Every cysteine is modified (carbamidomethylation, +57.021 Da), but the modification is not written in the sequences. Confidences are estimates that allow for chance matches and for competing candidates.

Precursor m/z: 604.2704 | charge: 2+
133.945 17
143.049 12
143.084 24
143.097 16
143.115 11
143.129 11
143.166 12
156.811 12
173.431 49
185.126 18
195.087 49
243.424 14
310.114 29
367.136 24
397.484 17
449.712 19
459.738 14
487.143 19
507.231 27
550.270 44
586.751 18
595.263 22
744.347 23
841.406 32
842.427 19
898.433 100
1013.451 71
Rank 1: GHDGPGHGGGGHR(+10.01) (99%)
Calculated mass: 1206.5266 Da
Matched intensity: 63%
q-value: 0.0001
Source protein: Serine/threonine-protein phosphatase 1 regulatory subunit 10 (PPP1R10, Q96QC0)
Species: Homo sapiens
Observed mass: 1206.526 Da
Order not fixed by the main ion series: G1-H2, G6-H7, G8-H12
What each peak is:
133.945 17 ?
143.049 12 ?
143.084 24 ?
143.097 16 ?
143.115 11 ?
143.129 11 ?
143.166 12 ?
156.811 12 ?
173.431 49 ?
185.126 18 y1
195.087 49 b2
243.424 14 ?
310.114 29 b3
367.136 24 b4
397.484 17 ?
449.712 19 y10++
459.738 14 ?
487.143 19 ?
507.231 27 y11++
550.270 44 y6
586.751 18 ?
595.263 22 p-H2O++
744.347 23 y8
841.406 32 y9
842.427 19 ?
898.433 100 y10
1013.451 71 y11

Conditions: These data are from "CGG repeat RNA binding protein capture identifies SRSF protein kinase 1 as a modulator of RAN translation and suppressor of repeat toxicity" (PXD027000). Taxonomy: Homo sapiens. The proteins had been digested by trypsin. Mass spectrometer: Orbitrap Fusion. Fragmentation method: HCD.